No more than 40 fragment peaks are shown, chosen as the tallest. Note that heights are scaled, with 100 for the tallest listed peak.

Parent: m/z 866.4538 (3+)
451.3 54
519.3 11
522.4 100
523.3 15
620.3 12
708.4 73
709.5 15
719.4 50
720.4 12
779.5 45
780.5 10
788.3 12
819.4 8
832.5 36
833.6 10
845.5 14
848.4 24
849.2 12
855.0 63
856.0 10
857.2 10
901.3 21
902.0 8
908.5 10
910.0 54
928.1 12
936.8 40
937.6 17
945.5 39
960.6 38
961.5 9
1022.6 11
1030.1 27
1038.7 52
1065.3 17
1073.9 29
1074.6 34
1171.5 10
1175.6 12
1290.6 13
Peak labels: 451.3 is y1, 519.3 is b2, 522.4 is y2, 523.3 is y2 M+1, 620.3 is b3, 708.4 is y3, 709.5 is y3 M+1, 719.4 is b4, 720.4 is b4 M+1, 779.5 is y4, 780.5 is y4 M+1, 788.3 is b12(2+), 819.4 is y12(2+), 832.5 is b5, 833.6 is b5 M+1, 845.5 is b13(2+), 908.5 is y5, 910.0 is b14(2+), 945.5 is b15(2+), 960.6 is b6, 961.5 is b6 M+1, 1022.6 is y6, 1038.7 is b16(2+), 1065.3 is b17-H2O(2+), 1073.9 is b17(2+), 1074.6 is b7, 1175.6 is b8, 1290.6 is b9
Putative peptide: (tmtpro)-DVTVLQNTDGNNNEAWAK(tmtpro)
Reliability: near certain, 99%
PTMs: a TMTpro tag on the N-terminus and a TMTpro tag on K18 | Monoisotopic mass: 2596.3378 Da | Bonds covered: 14 of 17 | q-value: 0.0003 | Organism: Homo sapiens | Observed mass: 2596.340 Da

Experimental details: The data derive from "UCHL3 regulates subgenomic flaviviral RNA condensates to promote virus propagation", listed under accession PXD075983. The sample originates from Homo sapiens. The sample: strain: HEK293; material: streptavidin pulldown of cell lysate; extract: biotinylated proteins (BASU proximity labelling, streptavidin enrichment); mixed conditions: ZIKV sfRNA-BoxB or control RNA motif, Zika virus or mock infection. The protein sample was treated with trypsin for digestion. The mass spectrometer used was Q Exactive HF, with CID as the fragmentation method. Expect fragment mass errors of up to 0.5 m/z.